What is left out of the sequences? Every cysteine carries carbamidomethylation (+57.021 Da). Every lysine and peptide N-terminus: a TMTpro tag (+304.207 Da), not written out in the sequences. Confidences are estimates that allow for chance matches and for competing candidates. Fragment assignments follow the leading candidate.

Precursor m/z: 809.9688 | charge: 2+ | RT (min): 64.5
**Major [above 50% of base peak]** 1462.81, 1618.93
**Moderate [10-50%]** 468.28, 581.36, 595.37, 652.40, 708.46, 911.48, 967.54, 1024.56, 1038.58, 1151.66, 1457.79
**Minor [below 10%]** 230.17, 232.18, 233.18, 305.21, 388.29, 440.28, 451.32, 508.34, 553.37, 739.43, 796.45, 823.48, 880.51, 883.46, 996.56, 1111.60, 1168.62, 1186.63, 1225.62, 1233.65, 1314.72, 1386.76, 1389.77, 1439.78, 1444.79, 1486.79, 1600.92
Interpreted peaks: {"y_1 +K": 451.32, "y_2 +G": 508.34, "y_3 +S": 595.37, "y_4 +I": 708.46, "y_5 +D": 823.48, "y_6 +G": 880.51, "y_7 +S": 967.54, "y_8 +A": 1038.58, "y_9 +I": 1151.66, "b_1 +Y": 468.28, "b_2 +I": 581.36, "b_3 +A": 652.40, "b_4 +S": 739.43, "b_5 +G": 796.45, "b_6 +D": 911.48, "b_7 +I": 1024.56, "b_8 +S": 1111.60, "b_9 +G": 1168.62, "a_1": 440.28, "a_2": 553.37, "a_7": 996.56, "precursor": 1618.93, "whole tag": 305.21}
Peptide call: YIASGDISGK
ID confidence: confident, 99%
Runners-up: none found
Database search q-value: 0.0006; Protein: WD repeat-containing protein 1 (Wdr1, Q5RKI0); Protein positions: 72-81; Taxon: Rattus norvegicus; Termini: one end was not made by the enzyme

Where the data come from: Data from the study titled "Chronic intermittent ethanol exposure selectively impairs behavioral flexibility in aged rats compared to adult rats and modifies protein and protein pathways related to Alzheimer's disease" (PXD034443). Source organism: Rattus norvegicus. Sample details: material: hippocampus; time: young adult (8 weeks old at start); tmt mix: ethanol gavage and water gavage rats; fraction: 7. Proteins were digested with trypsin. Acquisition instrument: Q Exactive HF.